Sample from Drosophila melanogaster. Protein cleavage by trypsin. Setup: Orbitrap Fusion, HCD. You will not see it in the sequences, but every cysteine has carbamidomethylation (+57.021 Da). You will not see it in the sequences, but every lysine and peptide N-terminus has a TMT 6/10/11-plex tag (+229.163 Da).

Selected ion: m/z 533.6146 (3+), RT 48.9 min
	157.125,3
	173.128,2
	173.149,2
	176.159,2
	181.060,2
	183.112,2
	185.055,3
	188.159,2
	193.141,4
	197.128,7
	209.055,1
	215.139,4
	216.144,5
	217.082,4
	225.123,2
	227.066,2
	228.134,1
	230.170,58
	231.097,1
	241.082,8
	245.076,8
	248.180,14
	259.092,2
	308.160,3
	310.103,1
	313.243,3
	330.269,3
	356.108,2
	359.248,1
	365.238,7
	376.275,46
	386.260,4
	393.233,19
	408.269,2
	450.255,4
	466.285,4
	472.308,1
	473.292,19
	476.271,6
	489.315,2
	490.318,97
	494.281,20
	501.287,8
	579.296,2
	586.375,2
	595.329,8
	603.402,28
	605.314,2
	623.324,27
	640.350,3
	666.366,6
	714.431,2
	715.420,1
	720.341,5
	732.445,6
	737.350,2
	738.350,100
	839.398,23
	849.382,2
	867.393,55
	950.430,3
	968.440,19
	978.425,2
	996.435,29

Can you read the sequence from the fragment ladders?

Charge 3+ and m/z 533.6146 put the neutral mass of the precursor at 1597.822 Da.

y ladder as read from the C-terminus, with water plus a proton (19.018) as the base:
y1 376.275: +357.257 = K(+229.16)
y2 490.318: +114.043 = N
y3 603.402: +113.084 = L/I
y4 732.445: +129.043 = E
The last y ion falls 866.38 short of MH+, which corresponds to an unresolved gap

Starting from a proton (1.007), the b series reads from the N-terminus:
b1 393.233: +392.226 = Y with the terminal +229.16
b2 494.281: +101.048 = T
b3 623.324: +129.043 = E
b4 738.350: +115.026 = D
b5 867.393: +129.043 = E
b6 996.435: +129.042 = E
Between the last b ion and the whole peptide (MH+ - H2O): 584.38 = an unresolved gap

The peptide YTEDEELNK is the match, with a theoretical mass of 1597.824 Da. These steps cannot tell L from I.

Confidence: near certain, 99%
Ion assignments:
| m/z | ion |
|---|---|
| 738.350 | b4+ |
| 490.318 | y2+ |
| 230.170 | whole tag |
| 867.393 | b5+ |
| 376.275 | y1+ |
| 996.435 | b6+ |
| 603.402 | y3+ |
| 623.324 | b3+ |
| 839.398 | a5+ |
| 494.281 | b2+ |
| 473.292 | y2-NH3+ |
| 393.233 | b1+ |
| 968.440 | a6+ |
| 595.329 | a3+ |
| 245.076 | int. ED |
| 241.082 | int. EE-H2O |
| 365.238 | a1+ |
| 476.271 | b2-H2O+ |
| 732.445 | y4+ |
| 720.341 | b4-H2O+ |
| 466.285 | a2+ |
| 217.082 | int. ED-CO |
| 586.375 | y3-NH3+ |
| 849.382 | b5-H2O+ |
| 978.425 | b6-H2O+ |
| 259.092 | int. EE |
| 714.431 | y4-H2O+ |
| 605.314 | b3-H2O+ |
| 227.066 | int. ED-H2O |
| 228.134 | int. LN |
| 231.097 | int. TE |
| 472.308 | y2-H2O+ |
| 359.248 | y1-NH3+ |
| 715.420 | y4-NH3+ |